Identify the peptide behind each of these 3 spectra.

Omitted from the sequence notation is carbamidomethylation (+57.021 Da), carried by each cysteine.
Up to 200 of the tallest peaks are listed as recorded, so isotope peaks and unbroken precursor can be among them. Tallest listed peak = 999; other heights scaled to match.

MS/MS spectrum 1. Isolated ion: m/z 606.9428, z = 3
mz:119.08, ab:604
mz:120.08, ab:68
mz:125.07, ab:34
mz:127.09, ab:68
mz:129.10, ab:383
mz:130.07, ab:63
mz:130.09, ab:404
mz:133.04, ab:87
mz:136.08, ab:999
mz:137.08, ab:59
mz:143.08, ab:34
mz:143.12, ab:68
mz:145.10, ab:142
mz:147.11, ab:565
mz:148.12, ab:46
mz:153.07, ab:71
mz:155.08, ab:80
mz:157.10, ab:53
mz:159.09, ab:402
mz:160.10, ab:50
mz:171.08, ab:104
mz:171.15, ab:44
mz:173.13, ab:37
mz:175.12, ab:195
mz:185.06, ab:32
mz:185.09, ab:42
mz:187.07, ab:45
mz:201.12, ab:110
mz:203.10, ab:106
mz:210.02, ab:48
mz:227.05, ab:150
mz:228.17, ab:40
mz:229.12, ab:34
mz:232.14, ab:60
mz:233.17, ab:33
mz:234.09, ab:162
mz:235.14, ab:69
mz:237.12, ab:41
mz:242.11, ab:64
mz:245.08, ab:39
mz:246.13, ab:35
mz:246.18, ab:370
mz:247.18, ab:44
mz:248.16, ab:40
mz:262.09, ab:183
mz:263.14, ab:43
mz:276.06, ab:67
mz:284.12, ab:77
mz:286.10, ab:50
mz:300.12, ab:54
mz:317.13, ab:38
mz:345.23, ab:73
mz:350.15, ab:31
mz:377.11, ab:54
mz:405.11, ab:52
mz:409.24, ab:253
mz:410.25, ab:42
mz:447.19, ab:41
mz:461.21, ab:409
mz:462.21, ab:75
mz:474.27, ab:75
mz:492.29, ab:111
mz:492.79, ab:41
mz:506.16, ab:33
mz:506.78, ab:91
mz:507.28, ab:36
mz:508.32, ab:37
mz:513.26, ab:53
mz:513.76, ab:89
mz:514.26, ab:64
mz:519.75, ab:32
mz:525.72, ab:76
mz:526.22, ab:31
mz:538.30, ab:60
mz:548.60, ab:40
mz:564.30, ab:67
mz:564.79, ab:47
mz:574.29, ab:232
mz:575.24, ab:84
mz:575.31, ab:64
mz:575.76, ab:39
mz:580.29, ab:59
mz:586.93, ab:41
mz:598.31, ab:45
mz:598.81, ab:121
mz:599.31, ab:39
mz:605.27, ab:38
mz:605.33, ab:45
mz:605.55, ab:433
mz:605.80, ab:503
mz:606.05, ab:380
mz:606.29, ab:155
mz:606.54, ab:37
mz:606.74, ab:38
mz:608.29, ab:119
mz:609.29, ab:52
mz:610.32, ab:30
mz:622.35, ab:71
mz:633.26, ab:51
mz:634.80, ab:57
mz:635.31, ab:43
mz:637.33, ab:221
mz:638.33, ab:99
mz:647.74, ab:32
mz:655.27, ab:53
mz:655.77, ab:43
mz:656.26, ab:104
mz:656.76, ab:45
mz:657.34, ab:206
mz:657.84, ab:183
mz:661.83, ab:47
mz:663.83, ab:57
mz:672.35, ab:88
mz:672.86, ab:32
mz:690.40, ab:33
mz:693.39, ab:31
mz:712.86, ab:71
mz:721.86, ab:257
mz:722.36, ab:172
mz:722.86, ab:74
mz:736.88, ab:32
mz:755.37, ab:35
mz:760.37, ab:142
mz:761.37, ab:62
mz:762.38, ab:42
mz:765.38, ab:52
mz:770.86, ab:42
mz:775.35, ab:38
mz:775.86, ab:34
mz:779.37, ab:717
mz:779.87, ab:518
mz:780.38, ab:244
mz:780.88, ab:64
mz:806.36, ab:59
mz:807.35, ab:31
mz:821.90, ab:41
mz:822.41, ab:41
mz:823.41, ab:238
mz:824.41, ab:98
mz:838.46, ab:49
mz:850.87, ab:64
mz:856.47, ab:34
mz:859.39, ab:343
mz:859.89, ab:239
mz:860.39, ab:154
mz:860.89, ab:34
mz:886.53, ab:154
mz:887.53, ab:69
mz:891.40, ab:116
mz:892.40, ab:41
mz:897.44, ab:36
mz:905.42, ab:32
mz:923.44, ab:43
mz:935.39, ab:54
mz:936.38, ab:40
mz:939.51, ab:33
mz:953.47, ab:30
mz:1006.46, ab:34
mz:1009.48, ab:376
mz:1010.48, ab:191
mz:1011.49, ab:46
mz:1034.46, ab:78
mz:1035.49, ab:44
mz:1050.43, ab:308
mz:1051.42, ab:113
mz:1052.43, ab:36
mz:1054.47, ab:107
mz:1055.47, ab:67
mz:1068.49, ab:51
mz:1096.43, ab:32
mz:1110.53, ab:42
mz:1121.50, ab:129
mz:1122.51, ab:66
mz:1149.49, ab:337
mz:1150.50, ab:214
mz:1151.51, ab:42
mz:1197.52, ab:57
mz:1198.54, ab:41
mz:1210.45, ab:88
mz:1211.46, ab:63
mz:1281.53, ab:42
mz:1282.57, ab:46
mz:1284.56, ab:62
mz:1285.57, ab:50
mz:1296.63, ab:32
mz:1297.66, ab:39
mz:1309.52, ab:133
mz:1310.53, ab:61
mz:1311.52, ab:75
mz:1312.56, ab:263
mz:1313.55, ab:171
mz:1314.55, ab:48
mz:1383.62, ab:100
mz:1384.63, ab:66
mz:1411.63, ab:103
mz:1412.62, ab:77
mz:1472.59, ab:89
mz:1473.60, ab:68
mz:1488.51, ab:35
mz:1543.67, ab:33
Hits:
1. TCDEWDRYANVYVK (near certain)
Precursor mass error: +1.3 ppm
Matched intensity: 38%
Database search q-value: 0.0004
Annotated peaks:
m/z 147.11: y1+
m/z 246.18: y2+
m/z 409.24: y3+
m/z 508.32: y4+
m/z 622.35: y5+
m/z 693.39: y6+
m/z 506.78: y8++
m/z 564.30: y9++
m/z 657.34: y10++
m/z 721.86: y11++
m/z 779.37: y12++
m/z 859.39: y13++
m/z 262.09: b2+
m/z 377.11: b3+
m/z 506.16: b4+
m/z 656.26: b10++
m/z 129.10: y1-H2O+
m/z 130.09: y1-NH3+
m/z 228.17: y2-H2O+
m/z 605.33: y5-NH3+
m/z 1296.63: y10-NH3+
m/z 712.86: y11-H2O++
m/z 770.86: y12-NH3++
m/z 850.87: y13-NH3++
m/z 647.74: b10-NH3++
m/z 234.09: a2+
m/z 405.11: int(CDE)
m/z 133.04: immonium C(cam)
m/z 136.08: immonium Y
m/z 159.09: immonium W
m/z 137.08: immonium Y isotope
m/z 148.12: y1+ isotope
m/z 160.10: immonium W isotope
m/z 247.18: y2+ isotope
m/z 410.25: y3+ isotope
m/z 507.28: y8++ isotope
m/z 656.76: b10++ isotope
m/z 657.84: y10++ isotope
m/z 722.36: y11++ isotope
m/z 722.86: y11++ 2nd isotope
m/z 779.87: y12++ isotope
m/z 780.38: y12++ 2nd isotope
m/z 780.88: y12++ 3rd isotope
m/z 859.89: y13++ isotope
m/z 860.39: y13++ 2nd isotope
m/z 860.89: y13++ 3rd isotope

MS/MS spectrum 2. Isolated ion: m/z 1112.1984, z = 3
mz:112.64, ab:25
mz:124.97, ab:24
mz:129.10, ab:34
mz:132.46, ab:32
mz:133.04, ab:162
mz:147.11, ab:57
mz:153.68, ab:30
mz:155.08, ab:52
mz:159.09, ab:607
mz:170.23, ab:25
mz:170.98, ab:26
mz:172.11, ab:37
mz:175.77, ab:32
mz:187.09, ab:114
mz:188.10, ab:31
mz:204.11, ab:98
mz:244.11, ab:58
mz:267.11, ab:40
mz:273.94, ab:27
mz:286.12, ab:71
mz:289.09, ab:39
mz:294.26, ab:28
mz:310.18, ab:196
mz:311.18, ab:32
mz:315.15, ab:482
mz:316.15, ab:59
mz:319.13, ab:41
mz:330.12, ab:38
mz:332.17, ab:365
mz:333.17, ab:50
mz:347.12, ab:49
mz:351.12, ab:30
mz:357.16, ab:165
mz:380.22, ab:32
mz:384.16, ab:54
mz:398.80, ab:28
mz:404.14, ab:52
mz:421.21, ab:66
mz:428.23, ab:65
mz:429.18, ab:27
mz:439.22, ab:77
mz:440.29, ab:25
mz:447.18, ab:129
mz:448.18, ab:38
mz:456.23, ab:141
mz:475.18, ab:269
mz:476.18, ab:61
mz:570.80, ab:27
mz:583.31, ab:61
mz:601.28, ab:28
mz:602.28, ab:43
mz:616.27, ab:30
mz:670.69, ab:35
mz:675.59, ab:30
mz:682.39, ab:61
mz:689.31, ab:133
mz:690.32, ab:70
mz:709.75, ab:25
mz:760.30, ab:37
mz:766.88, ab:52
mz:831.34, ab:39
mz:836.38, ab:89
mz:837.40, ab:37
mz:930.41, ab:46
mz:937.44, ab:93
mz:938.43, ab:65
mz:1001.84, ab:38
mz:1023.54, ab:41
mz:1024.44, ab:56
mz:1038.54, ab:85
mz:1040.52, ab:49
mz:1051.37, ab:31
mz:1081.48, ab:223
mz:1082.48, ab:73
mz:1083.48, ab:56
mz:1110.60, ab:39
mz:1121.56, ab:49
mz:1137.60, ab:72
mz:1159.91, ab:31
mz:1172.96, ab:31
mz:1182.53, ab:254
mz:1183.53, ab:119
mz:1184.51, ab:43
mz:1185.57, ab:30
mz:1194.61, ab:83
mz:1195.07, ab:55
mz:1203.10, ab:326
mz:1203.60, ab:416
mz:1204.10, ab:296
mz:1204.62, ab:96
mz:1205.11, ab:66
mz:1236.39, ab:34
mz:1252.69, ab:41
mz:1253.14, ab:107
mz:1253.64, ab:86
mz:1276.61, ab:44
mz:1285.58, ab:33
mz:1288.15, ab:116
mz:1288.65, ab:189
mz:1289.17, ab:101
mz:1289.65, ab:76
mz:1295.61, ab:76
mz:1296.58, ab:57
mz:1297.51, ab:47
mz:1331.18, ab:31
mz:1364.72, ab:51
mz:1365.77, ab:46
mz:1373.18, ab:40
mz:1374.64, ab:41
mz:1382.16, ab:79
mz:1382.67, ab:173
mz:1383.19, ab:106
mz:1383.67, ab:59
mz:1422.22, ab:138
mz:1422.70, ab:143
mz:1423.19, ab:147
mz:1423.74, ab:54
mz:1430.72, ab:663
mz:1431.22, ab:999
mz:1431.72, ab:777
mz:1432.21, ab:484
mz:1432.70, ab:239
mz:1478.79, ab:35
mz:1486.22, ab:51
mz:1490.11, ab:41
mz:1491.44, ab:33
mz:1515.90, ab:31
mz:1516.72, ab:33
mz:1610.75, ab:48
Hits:
1. AGWCPGMAVPTRIDVLNNSLTGSTFSYEYK (near certain)
Precursor mass error: -1.9 ppm
Matched intensity: 68%
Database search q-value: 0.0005
Annotated peaks:
m/z 147.11: y1+
m/z 310.18: y2+
m/z 439.22: y3+
m/z 602.28: y4+
m/z 689.31: y5+
m/z 836.38: y6+
m/z 937.44: y7+
m/z 1024.44: y8+
m/z 1081.48: y9+
m/z 1182.53: y10+
m/z 1295.61: y11+
m/z 1382.67: y12+
m/z 1610.75: y14+
m/z 1203.10: y21++
m/z 1288.15: y23++
m/z 1430.72: y26++
m/z 315.15: b3+
m/z 475.18: b4+
m/z 760.30: b7+
m/z 831.34: b8+
m/z 930.41: b9+
m/z 129.10: y1-H2O+
m/z 421.21: y3-H2O+
m/z 1194.61: y21-NH3++
m/z 1373.18: y25-H2O++
m/z 1422.22: y26-NH3++
m/z 447.18: a4+
m/z 155.08: int(PG)
m/z 244.11: int(GW)
m/z 286.12: int(PGM)
m/z 347.12: int(WC)
m/z 357.16: int(PGMA)
m/z 404.14: int(GWC)
m/z 456.23: int(PGMAV)
m/z 682.39: int(PTRIDV)
m/z 133.04: immonium C(cam)
m/z 159.09: immonium W
m/z 311.18: y2+ isotope
m/z 316.15: b3+ isotope
m/z 448.18: a4+ isotope
m/z 476.18: b4+ isotope
m/z 690.32: y5+ isotope
m/z 938.43: y7+ isotope
m/z 1082.48: y9+ isotope
m/z 1083.48: y9+ 2nd isotope
m/z 1203.60: y21++ isotope
m/z 1204.10: y21++ 2nd isotope
m/z 1288.65: y23++ isotope
m/z 1383.67: y12+ isotope
m/z 1431.22: y26++ isotope
m/z 1431.72: y26++ 2nd isotope
m/z 1432.21: y26++ 3rd isotope

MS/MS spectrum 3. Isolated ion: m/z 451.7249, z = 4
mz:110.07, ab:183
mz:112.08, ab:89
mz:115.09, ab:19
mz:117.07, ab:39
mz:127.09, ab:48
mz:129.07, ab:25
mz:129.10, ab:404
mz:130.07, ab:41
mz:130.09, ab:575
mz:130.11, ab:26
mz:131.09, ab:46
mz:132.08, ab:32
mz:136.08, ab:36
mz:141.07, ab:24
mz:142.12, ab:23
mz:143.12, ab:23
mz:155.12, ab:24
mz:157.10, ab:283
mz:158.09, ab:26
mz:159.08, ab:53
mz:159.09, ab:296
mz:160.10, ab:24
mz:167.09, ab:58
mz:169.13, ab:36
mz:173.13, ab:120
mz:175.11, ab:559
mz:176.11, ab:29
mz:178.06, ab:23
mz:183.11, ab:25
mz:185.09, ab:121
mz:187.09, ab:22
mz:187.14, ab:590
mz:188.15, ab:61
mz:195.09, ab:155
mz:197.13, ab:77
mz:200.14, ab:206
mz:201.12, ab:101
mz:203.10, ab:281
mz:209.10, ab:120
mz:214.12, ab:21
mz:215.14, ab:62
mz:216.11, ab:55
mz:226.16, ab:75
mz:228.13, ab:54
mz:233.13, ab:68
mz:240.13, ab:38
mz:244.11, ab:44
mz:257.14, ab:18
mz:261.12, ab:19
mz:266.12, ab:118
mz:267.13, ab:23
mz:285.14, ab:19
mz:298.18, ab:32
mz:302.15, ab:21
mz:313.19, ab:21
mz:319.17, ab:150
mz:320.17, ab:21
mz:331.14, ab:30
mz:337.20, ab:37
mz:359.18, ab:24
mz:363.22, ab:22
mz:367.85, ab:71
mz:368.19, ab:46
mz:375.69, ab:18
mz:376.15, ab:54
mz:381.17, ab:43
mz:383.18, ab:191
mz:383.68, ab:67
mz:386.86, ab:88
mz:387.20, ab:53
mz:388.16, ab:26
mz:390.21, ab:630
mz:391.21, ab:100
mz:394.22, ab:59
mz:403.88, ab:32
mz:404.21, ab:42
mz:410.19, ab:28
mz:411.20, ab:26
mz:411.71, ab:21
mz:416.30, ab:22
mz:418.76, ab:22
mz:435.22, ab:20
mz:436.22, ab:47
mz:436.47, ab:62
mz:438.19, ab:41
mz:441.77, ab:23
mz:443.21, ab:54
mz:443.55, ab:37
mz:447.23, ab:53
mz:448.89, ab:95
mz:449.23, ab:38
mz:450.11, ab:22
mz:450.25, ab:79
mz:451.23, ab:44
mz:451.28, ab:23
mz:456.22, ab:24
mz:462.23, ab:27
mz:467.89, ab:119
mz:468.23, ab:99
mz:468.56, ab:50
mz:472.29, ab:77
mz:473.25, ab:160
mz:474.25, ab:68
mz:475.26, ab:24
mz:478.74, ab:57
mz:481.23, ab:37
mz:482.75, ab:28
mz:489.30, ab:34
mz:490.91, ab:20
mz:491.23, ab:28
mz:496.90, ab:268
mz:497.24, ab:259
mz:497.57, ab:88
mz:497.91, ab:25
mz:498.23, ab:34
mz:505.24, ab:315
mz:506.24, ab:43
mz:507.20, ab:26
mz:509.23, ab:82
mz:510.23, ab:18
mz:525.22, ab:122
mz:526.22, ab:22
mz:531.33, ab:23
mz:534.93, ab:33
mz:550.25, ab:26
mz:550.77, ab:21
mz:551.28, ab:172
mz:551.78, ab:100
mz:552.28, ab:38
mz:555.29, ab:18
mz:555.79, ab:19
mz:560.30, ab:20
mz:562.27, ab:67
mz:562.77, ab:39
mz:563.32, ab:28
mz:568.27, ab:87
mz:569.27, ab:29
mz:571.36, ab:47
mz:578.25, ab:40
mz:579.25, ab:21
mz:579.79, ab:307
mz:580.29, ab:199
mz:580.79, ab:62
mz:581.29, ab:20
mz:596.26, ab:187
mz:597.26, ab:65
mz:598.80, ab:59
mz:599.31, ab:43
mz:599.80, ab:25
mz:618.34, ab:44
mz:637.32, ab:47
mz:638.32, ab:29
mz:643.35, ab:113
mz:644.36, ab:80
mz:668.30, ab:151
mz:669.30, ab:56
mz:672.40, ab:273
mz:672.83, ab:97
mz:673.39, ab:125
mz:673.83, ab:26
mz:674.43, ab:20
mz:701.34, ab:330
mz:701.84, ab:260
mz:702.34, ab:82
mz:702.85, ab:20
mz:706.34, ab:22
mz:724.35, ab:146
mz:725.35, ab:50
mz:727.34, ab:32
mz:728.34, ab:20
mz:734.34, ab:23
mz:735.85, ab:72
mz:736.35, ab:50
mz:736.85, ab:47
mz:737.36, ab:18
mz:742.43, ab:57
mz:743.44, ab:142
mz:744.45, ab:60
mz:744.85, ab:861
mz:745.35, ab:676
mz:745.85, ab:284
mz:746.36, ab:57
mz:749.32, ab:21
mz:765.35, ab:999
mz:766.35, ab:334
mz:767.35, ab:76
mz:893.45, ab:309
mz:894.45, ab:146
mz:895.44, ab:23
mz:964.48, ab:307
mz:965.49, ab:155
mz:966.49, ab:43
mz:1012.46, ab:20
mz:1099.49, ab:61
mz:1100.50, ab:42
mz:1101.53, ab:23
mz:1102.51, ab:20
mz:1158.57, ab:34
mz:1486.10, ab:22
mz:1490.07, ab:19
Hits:
1. TTISGWGHAKPYDAGSR (near certain)
Precursor mass error: +0.3 ppm
Matched intensity: 68%
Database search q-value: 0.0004
Annotated peaks:
m/z 319.17: y3+
m/z 390.21: y4+
m/z 505.24: y5+
m/z 668.30: y6+
m/z 765.35: y7+
m/z 383.18: y7++
m/z 893.45: y8+
m/z 447.23: y8++
m/z 964.48: y9+
m/z 482.75: y9++
m/z 551.28: y10++
m/z 367.85: y10+++
m/z 1158.57: y11+
m/z 579.79: y11++
m/z 386.86: y11+++
m/z 672.83: y12++
m/z 448.89: y12+++
m/z 701.34: y13++
m/z 467.89: y13+++
m/z 744.85: y14++
m/z 496.90: y14+++
m/z 203.10: b2+
m/z 456.22: b9++
m/z 158.09: y1-NH3+
m/z 302.15: y3-NH3+
m/z 735.85: y14-H2O++
m/z 185.09: b2-H2O+
m/z 298.18: b3-H2O+
m/z 175.11: a2+
m/z 129.07: int(AG)
m/z 167.09: int(GH-CO)
m/z 173.13: int(IS-CO)
m/z 183.11: int(IS-H2O)
m/z 187.14: int(TI-CO)
m/z 195.09: int(GH)
m/z 197.13: int(TI-H2O)
m/z 200.14: int(AK)
m/z 201.12: int(IS)
m/z 209.10: int(HA)
m/z 215.14: int(TI)
m/z 216.11: int(GW-CO)
m/z 226.16: int(KP)
m/z 244.11: int(GW)
m/z 266.12: int(GHA)
m/z 331.14: int(SGW)
m/z 337.20: int(HAK)
m/z 376.15: int(PYD)
m/z 381.17: int(WGH)
m/z 388.16: int(SGWG)
m/z 394.22: int(GHAK)
m/z 438.19: int(GWGH)
m/z 110.07: immonium H
m/z 136.08: immonium Y
m/z 159.09: immonium W
m/z 160.10: immonium W isotope
m/z 176.11: a2+ isotope
m/z 188.15: int(TI-CO) isotope
m/z 267.13: int(GHA) isotope
m/z 320.17: y3+ isotope
m/z 368.19: y10+++ isotope
m/z 383.68: y7++ isotope
m/z 387.20: y11+++ isotope
m/z 391.21: y4+ isotope
m/z 468.23: y13+++ isotope
m/z 468.56: y13+++ 2nd isotope
m/z 497.24: y14+++ isotope
m/z 497.57: y14+++ 2nd isotope
m/z 497.91: y14+++ 3rd isotope
m/z 506.24: y5+ isotope
m/z 551.78: y10++ isotope
m/z 552.28: y10++ 2nd isotope
m/z 580.29: y11++ isotope
m/z 580.79: y11++ 2nd isotope
m/z 581.29: y11++ 3rd isotope
m/z 669.30: y6+ isotope
m/z 701.84: y13++ isotope
m/z 702.34: y13++ 2nd isotope
m/z 702.85: y13++ 3rd isotope
m/z 745.35: y14++ isotope
m/z 745.85: y14++ 2nd isotope
m/z 746.36: y14++ 3rd isotope
m/z 766.35: y7+ isotope
m/z 767.35: y7+ 2nd isotope
m/z 894.45: y8+ isotope
m/z 965.49: y9+ isotope
m/z 966.49: y9+ 2nd isotope

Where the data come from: Protein cleavage by trypsin. Source instrument: LTQ Orbitrap Velos.